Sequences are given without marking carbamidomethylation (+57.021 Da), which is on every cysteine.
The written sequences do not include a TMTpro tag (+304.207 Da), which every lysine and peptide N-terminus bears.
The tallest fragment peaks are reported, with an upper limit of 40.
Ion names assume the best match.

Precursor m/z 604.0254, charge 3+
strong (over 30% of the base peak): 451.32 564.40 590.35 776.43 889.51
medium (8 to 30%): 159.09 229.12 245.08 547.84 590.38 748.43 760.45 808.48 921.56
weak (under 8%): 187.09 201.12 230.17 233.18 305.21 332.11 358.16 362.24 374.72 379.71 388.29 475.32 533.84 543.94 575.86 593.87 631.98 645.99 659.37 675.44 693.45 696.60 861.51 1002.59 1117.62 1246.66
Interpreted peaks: y(1) 451.32 | y(2) 564.40 | y(3) 693.45 | y(4) 808.48 | y(5) 921.56 | b(1) 362.24 | b(2) 475.32 | b(3) 590.35 | b(4) 776.43 | b(5) 889.51 | b(6) 1002.59 | b(7) 1117.62 | b(8) 1246.66 | y(3)-H2O 675.44 | y(8)-H2O++ 659.37 | a(4) 748.43 | a(5) 861.51 | int(ID-CO) 201.12 | int(ID) 229.12 | int(N[Deamidated]E) 245.08 | int(LN[Deamidated]E) 358.16 | imm. W 159.09 | whole tag 305.21
Putative peptide: GIDWILN[Deamidated]EIK
Posterior probability: 99%
Other possibilities: none found
PTMs: deamidation on N7
Elemental formula: C72[13C]14H138N14[15N]4O23
Mass error: +0.6 ppm
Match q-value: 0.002
Protein match: NADH dehydrogenase [ubiquinone] flavoprotein 1, mitochondrial (NDUFV1, A0A9F2WE51)
Protein positions: 75-84
Neutral mass: 1809.054 Da

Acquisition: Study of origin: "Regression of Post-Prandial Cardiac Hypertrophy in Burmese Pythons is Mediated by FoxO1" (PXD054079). The specimen is from Python bivittatus. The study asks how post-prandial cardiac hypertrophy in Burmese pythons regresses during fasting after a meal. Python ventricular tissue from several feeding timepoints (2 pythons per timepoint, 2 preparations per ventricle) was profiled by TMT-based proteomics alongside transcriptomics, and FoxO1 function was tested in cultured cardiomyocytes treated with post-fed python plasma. The sample: material: heart ventricle tissue; mixed: pooled feeding timepoints (TMT multiplex). Digestion protease: trypsin. Source instrument: Q Exactive HF-X. These are deconvoluted peaks, so an ion of higher charge, the precursor included, can appear at its 1+ m/z.